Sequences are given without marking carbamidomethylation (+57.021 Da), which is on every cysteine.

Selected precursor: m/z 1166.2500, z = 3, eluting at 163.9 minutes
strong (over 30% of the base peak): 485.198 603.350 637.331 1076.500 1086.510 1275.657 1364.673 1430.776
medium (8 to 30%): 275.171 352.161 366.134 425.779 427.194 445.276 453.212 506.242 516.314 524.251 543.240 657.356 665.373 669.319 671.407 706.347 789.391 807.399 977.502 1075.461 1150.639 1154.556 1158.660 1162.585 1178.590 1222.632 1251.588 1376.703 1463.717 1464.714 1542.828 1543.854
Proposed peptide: DVHTALSTPGSGQLPGTNDLASTPGSGSSSISAGLQK selected as M+1, fairly high
PTMs: none
Molecular formula: C145H239N43O57
Monoisotopic mass: 3494.7125 Da
Protein: Disabled homolog 2-interacting protein (DAB2IP, Q5VWQ8)
What each peak is:
y14	1275.657
b6	637.331
y6	603.350
b14	1364.673
internal-PGTND	485.198
b8-H2O	807.399
b5	524.251
b5-H2O	506.242
y4	445.276
y16 iso1	1464.714
b7-H2O	706.347
y16	1463.717
y5	516.314
b3	352.161
b4	453.212
internal-PGSGQ	427.194
y13	1178.590
y15	1376.703
b13	1251.588
y2	275.171

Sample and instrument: The sample was taken from Homo sapiens. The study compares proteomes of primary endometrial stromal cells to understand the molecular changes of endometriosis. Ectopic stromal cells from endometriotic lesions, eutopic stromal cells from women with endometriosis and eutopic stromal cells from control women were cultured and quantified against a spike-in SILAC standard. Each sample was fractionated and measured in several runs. Sample conditions: material: eutopic endometrial stromal cells; clinical group: control (no endometriosis); method: SILAC spike-in standard, Q Exactive LC-MS/MS. The digesting enzyme was trypsin. The spectra were recorded with HCD fragmentation.